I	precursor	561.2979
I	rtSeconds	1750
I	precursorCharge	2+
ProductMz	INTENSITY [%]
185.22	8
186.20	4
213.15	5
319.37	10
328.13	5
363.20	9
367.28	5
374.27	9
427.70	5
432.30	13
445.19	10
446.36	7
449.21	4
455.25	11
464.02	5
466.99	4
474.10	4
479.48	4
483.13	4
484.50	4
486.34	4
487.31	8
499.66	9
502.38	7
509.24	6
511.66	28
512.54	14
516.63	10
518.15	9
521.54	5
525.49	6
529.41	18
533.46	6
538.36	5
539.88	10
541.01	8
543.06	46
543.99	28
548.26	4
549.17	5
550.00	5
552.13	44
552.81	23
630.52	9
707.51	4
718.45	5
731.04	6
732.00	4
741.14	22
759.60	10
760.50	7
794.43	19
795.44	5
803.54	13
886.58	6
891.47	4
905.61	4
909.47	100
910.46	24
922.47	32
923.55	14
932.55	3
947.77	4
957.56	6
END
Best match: VLDSM[Oxidation]QLTAK - firm, 98%
PTMs: oxidation on M5
Theoretical neutral mass: 1120.5798 Da
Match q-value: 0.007
Precursor neutral mass: 1120.581 Da
Explained peaks:
a2	185.22
b2	213.15
y3	319.37
b3	328.13
y4	432.30
y8^2+	455.25
precursor-H2O^2+	552.13
y6	707.51
y7	794.43
y7 iso1	795.44
b7	803.54
y8-H2O	891.47
y8	909.47
y8 iso1	910.46
b9-H2O	957.56

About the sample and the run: Sample origin: Granulicella sp. Recorded for this sample: strain: 5B5; genome: CP046444; material: cells (cytosolic protein extract); time: day 4 of growth; medium: PSYL5 medium. Protein cleavage by trypsin. Spectra were acquired by CID fragmentation; the instrument was LTQ Orbitrap Velos. The fragment scans are low resolution (about ±0.5 m/z).